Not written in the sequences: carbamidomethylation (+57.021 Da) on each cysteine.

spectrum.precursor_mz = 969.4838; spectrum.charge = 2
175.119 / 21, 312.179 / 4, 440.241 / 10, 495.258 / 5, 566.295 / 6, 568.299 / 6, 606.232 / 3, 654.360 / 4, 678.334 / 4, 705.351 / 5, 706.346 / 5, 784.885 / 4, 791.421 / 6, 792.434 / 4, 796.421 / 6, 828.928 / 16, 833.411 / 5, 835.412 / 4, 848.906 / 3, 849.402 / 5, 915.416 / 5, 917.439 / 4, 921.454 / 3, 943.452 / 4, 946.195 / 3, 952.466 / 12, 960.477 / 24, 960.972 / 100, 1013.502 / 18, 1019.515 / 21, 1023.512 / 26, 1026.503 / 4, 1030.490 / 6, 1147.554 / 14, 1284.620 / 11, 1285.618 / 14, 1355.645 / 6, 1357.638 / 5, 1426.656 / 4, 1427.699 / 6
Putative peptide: QLQAAAAHWQQHQQHR [very high]
Modified residues: none
Elemental formula: C83H124N32O23
Monoisotopic mass: 1936.9517 Da
Precursor error: +0.7 ppm
Intensity explained: 63%
Backbone bonds with an ion: 12 of 15
Protein match: YLP motif-containing protein 1 (YLPM1, P49750)
Location: 382-397
Species: Homo sapiens
Residues the ladder does not order: Q1-L2, W9-Q10
Interpreted peaks:
  175.12 y1
  312.18 y2
  440.24 y3
  495.26 b5-NH3
  566.30 b6-NH3
  568.30 y4
  654.36 b7
  678.33 y10^2
  705.35 y5
  784.89 y13^2
  791.42 b8
  833.41 y6
  848.91 y14^2
  849.40 y14^2 iso1
  960.48 precursor-H2O^2
  960.97 precursor-NH3^2
  1147.55 y8
  1284.62 y9
  1285.62 y9 iso1
  1355.65 y10
  1426.66 y11

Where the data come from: Organism(s): Homo sapiens. The protein sample was treated with trypsin for digestion. Fragmentation = HCD.